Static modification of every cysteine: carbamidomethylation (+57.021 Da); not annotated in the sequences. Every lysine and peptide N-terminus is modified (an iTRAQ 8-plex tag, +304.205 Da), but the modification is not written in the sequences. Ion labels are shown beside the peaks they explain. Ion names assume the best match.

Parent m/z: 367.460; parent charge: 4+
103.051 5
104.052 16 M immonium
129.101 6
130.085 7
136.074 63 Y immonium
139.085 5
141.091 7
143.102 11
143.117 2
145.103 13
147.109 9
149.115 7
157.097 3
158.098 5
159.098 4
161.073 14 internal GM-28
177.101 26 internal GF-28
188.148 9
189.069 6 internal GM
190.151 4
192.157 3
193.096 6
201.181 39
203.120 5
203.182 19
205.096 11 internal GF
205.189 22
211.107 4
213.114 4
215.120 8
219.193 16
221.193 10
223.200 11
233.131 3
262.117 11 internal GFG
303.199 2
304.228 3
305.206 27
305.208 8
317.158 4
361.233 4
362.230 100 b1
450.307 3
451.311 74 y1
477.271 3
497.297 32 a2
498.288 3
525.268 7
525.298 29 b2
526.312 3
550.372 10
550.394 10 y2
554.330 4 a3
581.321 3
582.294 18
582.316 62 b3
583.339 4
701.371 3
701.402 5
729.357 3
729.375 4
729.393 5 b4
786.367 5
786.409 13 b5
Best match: GYGFGMVK 99%
Modifications: only the fixed ones
Formula: C54[13C]14H107N15[15N]2O16S
Calculated mass: 1465.8213 Da
Matched intensity: 56%
Bond coverage: 7 of 7
From protein: Non-selective voltage-gated ion channel VDAC3 (VDAC3, A0ABI7ZET3)
Protein's organism: Felis catus
Order taken from the database: none

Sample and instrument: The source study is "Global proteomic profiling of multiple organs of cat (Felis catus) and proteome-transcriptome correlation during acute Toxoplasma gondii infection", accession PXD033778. Sample species: Felis catus. Recorded for this sample: time: 7 days post-infection. enzyme=trypsin. Spectra were acquired on TripleTOF 5600.